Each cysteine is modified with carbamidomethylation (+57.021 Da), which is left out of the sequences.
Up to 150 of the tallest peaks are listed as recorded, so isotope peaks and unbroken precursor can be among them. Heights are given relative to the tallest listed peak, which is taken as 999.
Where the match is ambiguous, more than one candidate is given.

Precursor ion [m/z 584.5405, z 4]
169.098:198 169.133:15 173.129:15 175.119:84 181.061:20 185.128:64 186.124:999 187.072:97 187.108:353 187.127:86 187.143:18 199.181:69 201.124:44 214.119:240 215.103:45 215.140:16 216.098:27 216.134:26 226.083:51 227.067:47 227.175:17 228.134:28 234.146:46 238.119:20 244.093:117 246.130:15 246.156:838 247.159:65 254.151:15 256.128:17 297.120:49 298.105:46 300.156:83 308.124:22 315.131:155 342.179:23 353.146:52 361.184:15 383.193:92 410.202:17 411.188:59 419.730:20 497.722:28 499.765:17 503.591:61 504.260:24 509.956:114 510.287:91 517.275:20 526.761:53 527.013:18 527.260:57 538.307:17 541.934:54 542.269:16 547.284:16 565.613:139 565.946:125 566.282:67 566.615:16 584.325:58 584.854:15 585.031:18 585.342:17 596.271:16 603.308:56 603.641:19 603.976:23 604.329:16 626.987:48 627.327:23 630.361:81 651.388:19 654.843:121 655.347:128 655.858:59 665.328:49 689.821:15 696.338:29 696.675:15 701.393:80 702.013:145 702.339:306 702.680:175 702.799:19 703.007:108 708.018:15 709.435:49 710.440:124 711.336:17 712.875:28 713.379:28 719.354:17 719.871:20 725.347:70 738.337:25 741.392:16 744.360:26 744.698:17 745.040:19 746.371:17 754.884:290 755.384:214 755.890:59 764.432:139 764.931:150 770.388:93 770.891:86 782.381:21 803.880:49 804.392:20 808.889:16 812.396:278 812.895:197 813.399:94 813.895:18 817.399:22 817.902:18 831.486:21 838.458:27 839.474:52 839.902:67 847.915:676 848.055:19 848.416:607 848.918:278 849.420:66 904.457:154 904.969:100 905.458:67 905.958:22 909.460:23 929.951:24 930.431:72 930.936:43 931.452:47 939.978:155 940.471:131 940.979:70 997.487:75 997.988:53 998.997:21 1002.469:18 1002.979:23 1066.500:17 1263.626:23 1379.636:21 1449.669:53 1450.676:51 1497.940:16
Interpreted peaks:
  175.119 y1
  185.128 int. AI
  186.124 a2
  187.072 int. DA
  187.127 a2 13C
  214.119 b2
  216.098 int. QD-28
  228.134 int. VQ
  244.093 int. QD
  246.156 y2
  247.159 y2 13C
  300.156 int. DAI
  315.131 int. QDA
  342.179 b3
  361.184 y3
  419.730 y7(2+)
  503.591 y13(3+)
  517.275 y4
  541.934 y14(3+)
  542.269 y14(3+) 13C
  565.613 y15(3+)
  565.946 y15(3+) 13C
  566.282 y15(3+) 13C2
  566.615 y15(3+) 13C3
  603.308 y16(3+)
  603.641 y16(3+) 13C
  603.976 y16(3+) 13C2
  626.987 y17(3+)
  627.327 y17(3+) 13C
  630.361 y5
  654.843 y11(2+)
  655.347 y11(2+) 13C
  665.328 y18(3+)
  701.393 y6
  708.018 y19(3+)
  746.371 y13-17(2+)
  754.884 y13(2+)
  755.384 y13(2+) 13C
  755.890 y13(2+) 13C2
  803.880 y14-17(2+)
  812.396 y14(2+)
  812.895 y14(2+) 13C
  813.399 y14(2+) 13C2
  813.895 y14(2+) 13C3
  838.458 y7
  847.915 y15(2+)
  848.416 y15(2+) 13C
  848.918 y15(2+) 13C2
  849.420 y15(2+) 13C3
  904.457 y16(2+)
  939.978 y17(2+)
  997.487 y18(2+)
  997.988 y18(2+) 13C
Possible peptides:
1) NVQDAIADAEQRGEHALK(+27.99)DAR (very likely)
Mods: formylation on K18 | Molecular formula: C95H155N33O36 | Calculated monoisotopic mass: 2334.1312 Da | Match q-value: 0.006 | Source protein: Keratin, type II cytoskeletal 2 epidermal (KRT2, P35908) | Order taken from the database: N1-V2, A9-E10, Q11-E14

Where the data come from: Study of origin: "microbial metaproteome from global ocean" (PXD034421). The sample was sourced from Escherichia coli. Seawater filtered to >0.8, 0.2-0.8 and <0.2 µm fractions; urea/thiourea lysis, bead-beating, FASP trypsin digestion, C18 desalting; 90 min nanoLC gradient, Q Exactive, DDA. Conditions of this sample: material: seawater plankton. Proteins were subjected to digestion with trypsin. Run on Q Exactive.